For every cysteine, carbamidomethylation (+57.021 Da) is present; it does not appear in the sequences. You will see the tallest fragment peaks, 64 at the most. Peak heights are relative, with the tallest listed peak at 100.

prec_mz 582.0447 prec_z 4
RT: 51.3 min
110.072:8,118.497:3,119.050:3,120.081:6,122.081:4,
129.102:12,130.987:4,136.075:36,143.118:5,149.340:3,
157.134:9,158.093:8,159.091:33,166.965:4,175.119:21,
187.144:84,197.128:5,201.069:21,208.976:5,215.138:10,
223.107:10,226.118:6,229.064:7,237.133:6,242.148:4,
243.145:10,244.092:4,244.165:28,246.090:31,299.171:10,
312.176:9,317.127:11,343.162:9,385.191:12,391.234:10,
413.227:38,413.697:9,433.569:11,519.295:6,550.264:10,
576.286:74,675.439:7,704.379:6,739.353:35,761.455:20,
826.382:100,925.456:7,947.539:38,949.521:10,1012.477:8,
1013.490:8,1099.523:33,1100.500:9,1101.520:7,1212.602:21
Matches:
1) MNALNEVNKVISSVSYYTHR | 99%
Modifications: none
Formula: C101H161N29O32S
Monoisotopic mass: 2324.1583 Da
Precursor mass error: -3.7 ppm
Source protein: Ubiquitin carboxyl-terminal hydrolase 9X (USP9X, Q93008)
Residues: 352-371
Precursor neutral mass: 2324.150 Da
Order not shown by the fragments: M1-N2, L4-V10
Annotated peaks: 110.072 is immonium H, 136.075 is immonium Y, 158.093 is y1-NH3, 175.119 is y1, 229.064 is b2-NH3, 243.145 is int NK, 244.092 is int NE, 246.090 is b2, 299.171 is int NAL, 312.176 is y2, 317.127 is b3, 343.162 is int NEV, 413.227 is y3, 413.697 is y6++, 550.264 is y9++, 576.286 is y4, 739.353 is y5, 826.382 is y6, 925.456 is y7, 1012.477 is y8, 1013.490 is y8 isotope, 1099.523 is y9, 1212.602 is y10

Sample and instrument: The sample comes from Homo sapiens. Digestion enzyme: trypsin. Fragmentation technique: HCD.